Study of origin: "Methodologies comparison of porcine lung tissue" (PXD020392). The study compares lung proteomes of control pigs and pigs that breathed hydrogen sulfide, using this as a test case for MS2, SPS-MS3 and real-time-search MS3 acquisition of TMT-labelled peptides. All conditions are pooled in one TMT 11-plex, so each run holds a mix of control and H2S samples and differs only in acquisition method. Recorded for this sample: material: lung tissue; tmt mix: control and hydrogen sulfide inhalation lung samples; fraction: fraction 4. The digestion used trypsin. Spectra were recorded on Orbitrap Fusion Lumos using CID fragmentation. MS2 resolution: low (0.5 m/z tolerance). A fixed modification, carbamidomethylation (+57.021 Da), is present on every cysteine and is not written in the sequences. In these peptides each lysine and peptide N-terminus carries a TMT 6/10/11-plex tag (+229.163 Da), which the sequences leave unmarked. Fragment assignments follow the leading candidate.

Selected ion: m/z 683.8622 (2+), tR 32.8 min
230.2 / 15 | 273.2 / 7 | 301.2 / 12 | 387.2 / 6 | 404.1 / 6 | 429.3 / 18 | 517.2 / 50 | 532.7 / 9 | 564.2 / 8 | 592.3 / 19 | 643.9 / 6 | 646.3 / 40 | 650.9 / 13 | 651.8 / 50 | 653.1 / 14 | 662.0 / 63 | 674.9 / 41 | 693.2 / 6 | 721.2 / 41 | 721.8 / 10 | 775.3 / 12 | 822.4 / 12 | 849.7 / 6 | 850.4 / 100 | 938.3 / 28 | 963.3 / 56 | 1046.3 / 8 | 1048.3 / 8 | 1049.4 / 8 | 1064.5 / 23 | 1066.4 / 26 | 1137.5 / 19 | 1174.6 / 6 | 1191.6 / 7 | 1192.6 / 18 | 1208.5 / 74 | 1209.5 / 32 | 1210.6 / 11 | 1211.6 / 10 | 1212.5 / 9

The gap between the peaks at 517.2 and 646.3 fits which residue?
A gap of 129.1 fits glutamate (E), residue mass 129.0.

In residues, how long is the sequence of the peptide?
The peptide is 9 residues long.

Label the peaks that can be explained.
{"y3": 404.1, "y4": 517.2, "y5": 646.3, "y6": 775.3, "y7": 938.3, "y8": 1066.4, "b1": 301.2, "b2": 429.3, "b3": 592.3, "b4": 721.2, "b5": 850.4, "b6": 963.3, "b7": 1064.5, "b8": 1192.6, "y3-NH3": 387.2, "y8-H2O": 1048.3, "y8-NH3": 1049.4, "b7-H2O": 1046.3, "b8-H2O": 1174.6, "a1": 273.2, "a3": 564.2, "a4": 693.2, "a5": 822.4, "p-H2O^2": 674.9}

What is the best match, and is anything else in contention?
AQYEEITQR
Estimated confidence: 99%

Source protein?
Keratin 8 (KRT8, A0A4X1WBM7), residues 313 to 321 (other genes whose proteins hold it: 1).

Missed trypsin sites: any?
None.

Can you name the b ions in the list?
b1, b2, b3, b4, b5, b6, b7 and b8.